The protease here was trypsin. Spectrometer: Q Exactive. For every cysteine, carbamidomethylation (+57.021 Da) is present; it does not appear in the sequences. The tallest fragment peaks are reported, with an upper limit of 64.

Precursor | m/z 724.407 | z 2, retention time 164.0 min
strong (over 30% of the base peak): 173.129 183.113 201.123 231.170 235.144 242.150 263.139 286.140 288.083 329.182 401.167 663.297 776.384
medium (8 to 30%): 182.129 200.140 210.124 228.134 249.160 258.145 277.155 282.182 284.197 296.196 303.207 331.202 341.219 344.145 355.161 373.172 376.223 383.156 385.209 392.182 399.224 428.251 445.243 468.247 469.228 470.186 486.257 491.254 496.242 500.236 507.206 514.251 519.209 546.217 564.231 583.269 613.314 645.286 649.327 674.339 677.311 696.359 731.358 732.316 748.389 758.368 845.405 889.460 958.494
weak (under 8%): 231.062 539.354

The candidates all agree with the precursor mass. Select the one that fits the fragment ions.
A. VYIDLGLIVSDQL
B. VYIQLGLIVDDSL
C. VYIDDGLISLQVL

Answer: C (VYIDDGLISLQVL). Totals of matched b and y ions: 3 for A, 2 for B and 7 for C.

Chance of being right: 0.99
Fragment matches: y2 at 231.17, b2 at 263.14, b3 at 376.22, b4 at 491.25, b6 at 663.30, b7 at 776.38, b8 at 889.46, y3-18 at 341.22, b6-18 at 645.29, b7-18 at 758.37, b9-18 at 958.49, a2 at 235.14, a7 at 748.39, GLI internal at 284.20, DGL internal at 286.14, DDG internal at 288.08, SLQ internal at 329.18, IDD internal at 344.15, YID internal at 392.18, DGLI internal at 399.22, IDDG internal at 401.17, SLQV internal at 428.25, YIDD internal at 507.21